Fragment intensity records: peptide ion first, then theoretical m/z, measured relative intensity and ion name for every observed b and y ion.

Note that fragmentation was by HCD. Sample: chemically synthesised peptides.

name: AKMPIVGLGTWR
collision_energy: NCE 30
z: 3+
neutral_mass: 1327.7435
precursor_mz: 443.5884
peak_list:
  175.119: 110  # y1
  200.139: 70  # b2
  316.679: 10  # y5 2+
  331.180: 70  # b3
  361.198: 100  # y2
  428.233: 80  # b4
  462.246: 110  # y3
  519.267: 1000  # y4
  541.317: 340  # b5
  632.352: 160  # y5
  640.385: 40  # b6
  689.373: 760  # y6
  697.407: 200  # b7
  788.441: 150  # y7

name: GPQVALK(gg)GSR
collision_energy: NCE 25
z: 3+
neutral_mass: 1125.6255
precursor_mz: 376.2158
peak_list:
  155.081: 140  # b2
  175.119: 50  # y1
  262.151: 60  # y2
  281.159: 250  # y4 2+
  283.140: 170  # b3
  319.172: 1000  # y3
  337.701: 290  # y5 2+
  373.219: 210  # y6 2+
  382.208: 120  # b4
  422.754: 100  # y7 2+
  453.246: 200  # b5
  486.783: 20  # y8 2+
  535.309: 30  # y9 2+
  561.310: 410  # y4
  566.330: 130  # b6
  674.394: 130  # y5
  745.432: 140  # y6
  844.500: 10  # y7

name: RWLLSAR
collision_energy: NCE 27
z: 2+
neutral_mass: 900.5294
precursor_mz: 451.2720
peak_list:
  175.119: 860  # y1
  246.156: 50  # y2
  328.698: 30  # b5 2+
  333.188: 50  # y3
  343.188: 60  # b2
  446.272: 130  # y4
  456.272: 180  # b3
  559.356: 320  # y5
  569.356: 370  # b4
  656.388: 300  # b5
  727.425: 630  # b6
  745.436: 1000  # y6

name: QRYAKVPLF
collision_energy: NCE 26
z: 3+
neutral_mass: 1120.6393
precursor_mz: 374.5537
peak_list:
  166.086: 1000  # y1
  279.170: 20  # y2
  285.167: 20  # b2
  373.719: 300  # b6 2+
  376.223: 40  # y3
  422.245: 310  # b7 2+
  448.230: 10  # b3
  478.787: 540  # b8 2+
  497.298: 10  # y8 2+
  519.267: 70  # b4
  647.362: 160  # b5
  746.431: 230  # b6

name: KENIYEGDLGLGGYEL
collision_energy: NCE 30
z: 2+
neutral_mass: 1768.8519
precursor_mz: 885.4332
peak_list:
  132.102: 229  # y1
  258.145: 143  # b2
  261.145: 657  # y2
  372.188: 171  # b3
  424.208: 371  # y3
  475.217: 171  # b8 2+
  481.229: 143  # y4
  485.272: 829  # b4
  531.759: 86  # b9 2+
  538.251: 314  # y5
  560.269: 143  # b10 2+
  616.812: 86  # b11 2+
  645.322: 257  # b12 2+
  648.335: 543  # b5
  651.335: 314  # y6
  673.833: 371  # b13 2+
  708.356: 343  # y7
  777.378: 714  # b6
  821.440: 143  # y8
  834.399: 400  # b7
  949.426: 743  # b8
  1062.510: 714  # b9
  1119.532: 971  # b10
  1232.616: 1000  # b11
  1285.595: 114  # y12
  1289.637: 314  # b12
  1346.659: 800  # b13
  1509.722: 86  # b14

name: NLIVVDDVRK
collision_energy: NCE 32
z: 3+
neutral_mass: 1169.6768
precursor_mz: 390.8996
peak_list:
  147.113: 240  # y1
  201.645: 380  # y3 2+
  228.134: 210  # b2
  259.158: 140  # y4 2+
  316.672: 110  # y5 2+
  341.218: 100  # b3
  366.206: 380  # y6 2+
  402.282: 1000  # y3
  415.740: 270  # y7 2+
  472.282: 40  # y8 2+
  517.309: 380  # y4
  632.336: 930  # y5
  731.405: 1000  # y6
  830.473: 280  # y7
  943.557: 10  # y8

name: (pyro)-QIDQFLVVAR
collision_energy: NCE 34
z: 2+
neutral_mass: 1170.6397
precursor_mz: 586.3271
peak_list:
  175.119: 220  # y1
  225.123: 150  # b2
  246.156: 390  # y2
  340.150: 350  # b3
  345.224: 920  # y3
  444.293: 950  # y4
  468.209: 520  # b4
  557.377: 1000  # y5
  615.277: 440  # b5
  704.445: 720  # y6
  728.361: 50  # b6
  832.504: 80  # y7
  947.531: 50  # y8

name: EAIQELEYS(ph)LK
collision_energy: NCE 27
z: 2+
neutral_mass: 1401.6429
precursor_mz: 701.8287
peak_list:
  147.113: 140  # y1
  201.087: 1000  # b2
  260.197: 110  # y2
  314.171: 320  # b3
  427.195: 320  # y3
  442.230: 170  # b4
  545.247: 320  # y8 2+
  571.272: 180  # b5
  590.259: 330  # y4
  601.789: 210  # y9 2+
  684.356: 140  # b6
  719.301: 450  # y5
  813.399: 80  # b7
  832.385: 900  # y6
  961.428: 870  # y7
  1089.486: 350  # y8
  1202.570: 280  # y9

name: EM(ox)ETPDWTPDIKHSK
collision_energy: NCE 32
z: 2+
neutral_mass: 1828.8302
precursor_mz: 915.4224
peak_list:
  234.145: 100  # y2
  277.085: 280  # b2
  371.204: 270  # y3
  406.128: 190  # b3
  499.299: 200  # y4
  507.176: 110  # b4
  612.383: 280  # y5
  662.338: 240  # y11 2+
  712.862: 80  # y12 2+
  824.462: 760  # y7
  925.510: 220  # y8
  1006.382: 50  # b8
  1111.589: 280  # y9
  1226.616: 130  # y10
  1323.669: 1000  # y11
  1424.717: 80  # y12
  1553.759: 70  # y13